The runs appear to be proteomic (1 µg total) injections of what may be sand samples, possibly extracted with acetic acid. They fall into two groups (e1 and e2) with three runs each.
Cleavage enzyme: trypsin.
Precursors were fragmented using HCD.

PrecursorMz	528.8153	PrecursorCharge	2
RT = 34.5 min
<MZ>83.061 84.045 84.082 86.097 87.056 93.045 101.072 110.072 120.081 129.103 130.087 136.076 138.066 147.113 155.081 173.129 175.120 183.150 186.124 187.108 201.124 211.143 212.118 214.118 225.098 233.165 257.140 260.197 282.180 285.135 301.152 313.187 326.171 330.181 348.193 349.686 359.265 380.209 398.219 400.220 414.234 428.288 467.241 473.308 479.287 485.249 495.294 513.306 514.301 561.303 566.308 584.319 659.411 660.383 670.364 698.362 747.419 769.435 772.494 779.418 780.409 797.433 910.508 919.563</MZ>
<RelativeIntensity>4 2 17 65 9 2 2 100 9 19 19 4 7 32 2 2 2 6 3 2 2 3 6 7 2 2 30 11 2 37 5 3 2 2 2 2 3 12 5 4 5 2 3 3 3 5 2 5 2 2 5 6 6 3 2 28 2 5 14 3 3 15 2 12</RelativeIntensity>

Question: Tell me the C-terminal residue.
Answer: K (lysine).

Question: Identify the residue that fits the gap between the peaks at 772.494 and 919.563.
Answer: Measured gap 147.069 versus residue mass 147.068: a match to phenylalanine (F).

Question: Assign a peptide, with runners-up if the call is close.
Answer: HFLSVNVIK (confident)

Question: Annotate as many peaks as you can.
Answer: 110.07: Imm-H, 86.10: Imm-L/I, 285.14: b2+, 147.11: y1+, 257.14: a2+, 698.36: b6+, 129.10: y1-H2O+, 130.09: y1-NH3+, 84.08: Imm-K-NH3, 797.43: b7+, 772.49: y7+, 380.21: b3-H2O+, 919.56: y8+, 260.20: y2+, 120.08: Imm-F, 87.06: Imm-N, 214.12: int(VN), 584.32: b5+, 659.41: y6+, 398.22: b3+, 566.31: b5-H2O+, 301.15: int(SVN), 485.25: b4+, 769.44: a7+, 414.23: int(LSVN), 400.22: int(SVNV), 473.31: y4+, 467.24: b4-H2O+, 359.27: y3+, 313.19: int(VNV), 186.12: int(VN-CO), 779.42: b7-H2O+, 780.41: b7-NH3+, 173.13: int(LS-CO), 201.12: int(LS), 349.69: b6++, 670.36: a6+, 187.11: int(SV), 348.19: int(FLS), 910.51: b8+, 330.18: int(FLS-H2O)

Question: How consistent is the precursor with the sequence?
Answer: The calculated m/z equals 528.8137; accordingly, the error equals +3.1 ppm.